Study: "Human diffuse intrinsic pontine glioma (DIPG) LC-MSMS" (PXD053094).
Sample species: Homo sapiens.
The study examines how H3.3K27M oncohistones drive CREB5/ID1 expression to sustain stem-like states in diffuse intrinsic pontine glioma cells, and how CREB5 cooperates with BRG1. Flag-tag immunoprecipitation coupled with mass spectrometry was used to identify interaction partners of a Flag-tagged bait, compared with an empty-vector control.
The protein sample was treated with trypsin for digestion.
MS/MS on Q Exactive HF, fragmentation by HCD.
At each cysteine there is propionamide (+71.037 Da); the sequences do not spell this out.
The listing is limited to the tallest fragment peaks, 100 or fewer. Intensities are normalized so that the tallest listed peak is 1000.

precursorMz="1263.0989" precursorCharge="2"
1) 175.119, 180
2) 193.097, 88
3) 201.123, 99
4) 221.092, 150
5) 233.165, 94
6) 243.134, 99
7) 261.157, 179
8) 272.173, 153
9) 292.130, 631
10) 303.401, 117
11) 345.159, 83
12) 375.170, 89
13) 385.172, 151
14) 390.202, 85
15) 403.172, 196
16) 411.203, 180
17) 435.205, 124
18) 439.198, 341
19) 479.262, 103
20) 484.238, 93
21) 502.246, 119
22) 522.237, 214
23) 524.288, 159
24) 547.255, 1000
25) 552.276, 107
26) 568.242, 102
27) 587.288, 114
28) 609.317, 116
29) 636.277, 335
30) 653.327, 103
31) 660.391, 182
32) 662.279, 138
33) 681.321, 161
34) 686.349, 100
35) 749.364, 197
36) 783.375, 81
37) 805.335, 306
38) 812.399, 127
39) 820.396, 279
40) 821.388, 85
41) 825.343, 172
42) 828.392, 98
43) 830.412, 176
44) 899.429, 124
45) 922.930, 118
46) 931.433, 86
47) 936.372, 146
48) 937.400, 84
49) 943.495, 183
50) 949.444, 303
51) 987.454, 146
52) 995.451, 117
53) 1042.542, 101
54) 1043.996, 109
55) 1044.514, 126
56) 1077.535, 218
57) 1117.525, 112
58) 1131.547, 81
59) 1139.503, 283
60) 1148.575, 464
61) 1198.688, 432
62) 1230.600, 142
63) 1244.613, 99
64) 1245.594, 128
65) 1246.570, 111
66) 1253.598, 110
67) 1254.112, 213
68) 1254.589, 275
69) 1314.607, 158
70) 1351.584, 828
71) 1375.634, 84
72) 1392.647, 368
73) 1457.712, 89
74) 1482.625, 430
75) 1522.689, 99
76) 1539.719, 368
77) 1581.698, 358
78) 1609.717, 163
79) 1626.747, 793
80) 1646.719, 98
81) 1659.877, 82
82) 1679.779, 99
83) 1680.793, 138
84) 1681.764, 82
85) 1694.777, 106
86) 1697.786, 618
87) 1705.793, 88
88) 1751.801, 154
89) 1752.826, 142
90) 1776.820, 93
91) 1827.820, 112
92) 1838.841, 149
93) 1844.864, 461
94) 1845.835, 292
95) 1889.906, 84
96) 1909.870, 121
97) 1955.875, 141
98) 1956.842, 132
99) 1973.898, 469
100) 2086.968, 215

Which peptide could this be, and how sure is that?
GYAFIEFASFEDAKEALNSCNK - firm, 99%

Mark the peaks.
a2	193.097
b2	221.092
internal IE	243.134
y2	261.157
b3	292.130
internal FIE	390.202
a4	411.203
y3	435.205
b4	439.198
y4	522.237
a5	524.288
b5	552.276
y5	636.277
a6	653.327
b6	681.321
y6	749.364
y7	820.396
b7	828.392
b8	899.429
y16(2+)	922.930
y8-18	931.433
y8	949.444
y17(2+)	987.454
y18(2+)	1043.996
y9	1077.535
y19(2+)	1117.525
y10-17	1131.547
y10	1148.575
y11-18	1245.594
y11-17	1246.570
parent-17(2+)	1254.589
y12-17	1375.634
y12	1392.647
y13-17	1522.689
y13	1539.719
y14-17	1609.717
y14	1626.747
y15-18	1679.779
y15-18+i	1680.793
y15	1697.786
b15	1705.793
b16	1776.820
y16-17	1827.820
y16	1844.864
b17	1889.906
y17-18	1955.875
y17-17	1956.842
y17	1973.898
y18	2086.968

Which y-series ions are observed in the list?
y2, y3, y4, y5, y6, y7, y8, y9, y10, y12, y13, y14, y15, y16, y17, y18 and y19.

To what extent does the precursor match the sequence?
The calculated m/z is 1263.0863, so the error is +10.0 ppm.